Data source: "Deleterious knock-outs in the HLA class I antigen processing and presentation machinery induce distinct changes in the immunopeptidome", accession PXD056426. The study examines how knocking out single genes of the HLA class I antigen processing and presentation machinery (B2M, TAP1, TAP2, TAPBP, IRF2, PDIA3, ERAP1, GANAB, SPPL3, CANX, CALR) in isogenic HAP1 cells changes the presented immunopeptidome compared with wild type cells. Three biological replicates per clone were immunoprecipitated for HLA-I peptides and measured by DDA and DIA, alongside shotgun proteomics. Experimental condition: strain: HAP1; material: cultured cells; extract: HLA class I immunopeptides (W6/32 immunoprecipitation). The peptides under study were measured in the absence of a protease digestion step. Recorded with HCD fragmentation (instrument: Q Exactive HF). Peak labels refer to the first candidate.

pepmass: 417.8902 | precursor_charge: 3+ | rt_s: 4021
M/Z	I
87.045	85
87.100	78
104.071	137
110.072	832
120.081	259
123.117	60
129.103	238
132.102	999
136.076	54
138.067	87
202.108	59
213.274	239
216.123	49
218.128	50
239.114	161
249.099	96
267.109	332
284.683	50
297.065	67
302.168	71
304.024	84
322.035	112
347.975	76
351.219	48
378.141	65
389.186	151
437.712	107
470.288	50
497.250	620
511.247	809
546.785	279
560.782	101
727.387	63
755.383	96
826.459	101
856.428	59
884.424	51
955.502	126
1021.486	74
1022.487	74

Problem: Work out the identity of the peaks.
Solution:
132.102 y1
267.109 b2
389.186 b6²⁺
437.712 b7²⁺
1021.486 b8
511.247 b8²⁺
560.782 b9²⁺
249.099 b2-H2O
378.141 b3-H2O
239.114 a2
110.072 Imm-H
120.081 Imm-F
1022.487 b8 M+1

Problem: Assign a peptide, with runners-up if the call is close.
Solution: HEEQPRPFVL (prob. 99%)

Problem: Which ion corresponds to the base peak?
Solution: m/z 132.102 is identified as y1, representing the last residue (L), charge 1+.